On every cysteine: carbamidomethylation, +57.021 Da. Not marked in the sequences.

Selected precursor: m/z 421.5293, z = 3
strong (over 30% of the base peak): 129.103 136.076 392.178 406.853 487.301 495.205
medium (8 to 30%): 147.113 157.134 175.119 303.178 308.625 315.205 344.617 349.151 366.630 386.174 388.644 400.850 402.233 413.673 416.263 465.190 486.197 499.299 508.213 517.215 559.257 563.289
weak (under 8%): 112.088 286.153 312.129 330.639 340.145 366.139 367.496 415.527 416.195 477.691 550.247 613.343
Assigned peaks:
  175.119 y1 +R
  303.178 y2 +Q
  416.263 y3 +I
  487.301 y4 +A
  517.215 y8 2+
  388.644 b6 2+
  286.153 y2-NH3
  312.129 y5-NH3 2+
  508.213 y8-H2O 2+
  415.527 p-H2O 3+
  112.088 R-NH3 immonium
  136.076 Y immonium
Candidate peptides:
  TKYETDAIQR + a potassium ion in place of a proton (+37.956 Da) (site open) (90%)
Measured neutral mass: 1261.566 Da

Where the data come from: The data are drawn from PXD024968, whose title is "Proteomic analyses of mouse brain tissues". The sample material stems from Mus musculus. The digesting enzyme was trypsin. Instrument used: Q Exactive HF. Fragmentation used: HCD.